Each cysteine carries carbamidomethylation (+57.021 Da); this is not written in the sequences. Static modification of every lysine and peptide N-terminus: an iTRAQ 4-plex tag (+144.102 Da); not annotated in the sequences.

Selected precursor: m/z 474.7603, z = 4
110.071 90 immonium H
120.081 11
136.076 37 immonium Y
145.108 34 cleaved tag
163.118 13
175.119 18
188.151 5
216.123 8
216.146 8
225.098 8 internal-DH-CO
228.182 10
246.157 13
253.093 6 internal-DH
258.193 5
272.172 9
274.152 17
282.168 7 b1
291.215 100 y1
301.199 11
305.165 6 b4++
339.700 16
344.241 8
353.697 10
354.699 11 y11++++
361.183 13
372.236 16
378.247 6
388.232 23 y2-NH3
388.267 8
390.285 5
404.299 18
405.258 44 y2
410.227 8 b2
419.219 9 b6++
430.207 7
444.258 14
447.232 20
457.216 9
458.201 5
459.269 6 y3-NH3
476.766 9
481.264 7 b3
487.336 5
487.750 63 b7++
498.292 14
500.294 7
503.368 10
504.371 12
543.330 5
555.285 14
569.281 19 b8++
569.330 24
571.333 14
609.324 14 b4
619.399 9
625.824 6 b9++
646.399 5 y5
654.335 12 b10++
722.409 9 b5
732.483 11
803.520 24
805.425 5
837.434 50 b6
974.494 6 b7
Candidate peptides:
#1 HQAQIDHYLGLANK 90%
PTMs: only the fixed ones
Calculated monoisotopic mass: 1895.0257 Da
Bonds covered: 12 of 13
Protein: Reticulon-4 (Rtn4, Q99P72)
Taxon: Mus musculus

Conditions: Organism: Mus musculus. Recorded for this sample: material: sperm; itraq mix: Cmtm4 knockout and wild type. Protein digestion was performed with trypsin. The measurements were made on Q Exactive.